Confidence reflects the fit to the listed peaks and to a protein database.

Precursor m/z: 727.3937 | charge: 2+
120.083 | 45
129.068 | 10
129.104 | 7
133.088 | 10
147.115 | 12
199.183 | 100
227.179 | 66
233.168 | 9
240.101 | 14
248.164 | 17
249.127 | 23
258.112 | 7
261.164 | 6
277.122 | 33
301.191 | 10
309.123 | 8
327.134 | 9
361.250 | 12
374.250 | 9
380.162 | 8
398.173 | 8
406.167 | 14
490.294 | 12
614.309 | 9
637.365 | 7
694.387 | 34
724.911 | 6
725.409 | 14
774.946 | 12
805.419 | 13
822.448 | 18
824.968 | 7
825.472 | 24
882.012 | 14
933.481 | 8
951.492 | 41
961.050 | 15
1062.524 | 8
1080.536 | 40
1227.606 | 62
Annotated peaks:
y1 147.115
y2 248.164
y3 361.250
y4 490.294
y5 637.365
y6 694.387
y7 822.448
y8 951.492
y9 1080.536
y10 1227.606
y10^2 614.309
b2 227.179
b3 374.250
y1-18 129.104
y7-17 805.419
y8-18 933.481
y9-18 1062.524
a2 199.183
LF-28 internal 233.168
EQ-18 internal 240.101
FE-28 internal 249.127
EQ internal 258.112
LF internal 261.164
FE internal 277.122
FEE internal 406.167
Imm-F 120.083
Hits:
  LLFEEQGFELTK (prob. 99%)
Formula: C68H104N14O21
Calculated mass: 1452.7500 Da
Precursor error: +15.7 ppm
Explained intensity: 80%
Cleavages seen: 10 of 11
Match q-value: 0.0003
Protein: Noncanonical pyrimidine nucleotidase, YjjG family (CKN69_08605, A0A7Z8G4A4)
Location: 28-39
Neutral mass: 1452.773 Da
Stretches of unproven order: none

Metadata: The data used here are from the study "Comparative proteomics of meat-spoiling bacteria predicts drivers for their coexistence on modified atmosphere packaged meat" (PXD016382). Experimental condition: material: bacterial cells; medium: meat simulation medium; time: exponential growth phase. The enzyme used for digestion was trypsin. Acquired on Q Exactive HF-X with HCD.